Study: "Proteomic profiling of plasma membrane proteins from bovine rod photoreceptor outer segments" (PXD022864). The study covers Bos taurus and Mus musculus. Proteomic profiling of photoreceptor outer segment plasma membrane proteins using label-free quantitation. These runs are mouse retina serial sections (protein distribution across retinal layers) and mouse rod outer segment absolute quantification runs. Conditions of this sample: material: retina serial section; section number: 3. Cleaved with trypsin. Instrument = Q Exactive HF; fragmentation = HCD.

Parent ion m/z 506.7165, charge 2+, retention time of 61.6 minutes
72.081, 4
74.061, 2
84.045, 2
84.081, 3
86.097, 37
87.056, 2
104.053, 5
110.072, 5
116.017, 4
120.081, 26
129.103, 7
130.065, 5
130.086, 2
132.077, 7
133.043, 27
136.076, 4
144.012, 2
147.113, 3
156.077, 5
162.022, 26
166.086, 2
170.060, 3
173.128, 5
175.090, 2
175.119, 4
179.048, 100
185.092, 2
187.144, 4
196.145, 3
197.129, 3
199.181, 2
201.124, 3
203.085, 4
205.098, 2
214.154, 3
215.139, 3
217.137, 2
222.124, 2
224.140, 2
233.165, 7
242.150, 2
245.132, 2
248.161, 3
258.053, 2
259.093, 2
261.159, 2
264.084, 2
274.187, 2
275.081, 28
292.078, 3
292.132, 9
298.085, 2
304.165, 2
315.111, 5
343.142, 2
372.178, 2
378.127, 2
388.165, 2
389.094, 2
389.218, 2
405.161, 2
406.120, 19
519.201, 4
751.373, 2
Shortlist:
1) NC(+57.02)MLTTLC(+57.02) (0.95)
Modifications: carbamidomethylation on C2 and carbamidomethylation on C8; Chemical formula: C39H69N11O14S3; Theoretical neutral mass: 1011.4188 Da; Mass error: -0.3 ppm; Bond coverage: 5 of 7; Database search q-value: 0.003; Source protein: Rhodopsin (Rho, P15409); Protein positions: 315-322; Taxon: Mus musculus; Neutral mass: 1011.418 Da
Labelled peaks: {"y1": 179.048, "L/I immonium": 86.097, "b2": 275.081, "C(cam) immonium": 133.043, "b3": 406.120, "y2": 292.132, "M immonium": 104.053, "int LT-CO": 187.144, "b4": 519.201, "int LT": 215.139, "int LT-H2O": 197.129, "int C(+57.02)M": 292.078, "int C(+57.02)ML": 405.161, "T immonium": 74.061, "a1": 87.056, "int ML": 245.132, "b3-NH3": 389.094, "int C(+57.02)M-CO": 264.084, "b2-NH3": 258.053, "int ML-CO": 217.137, "a3": 378.127}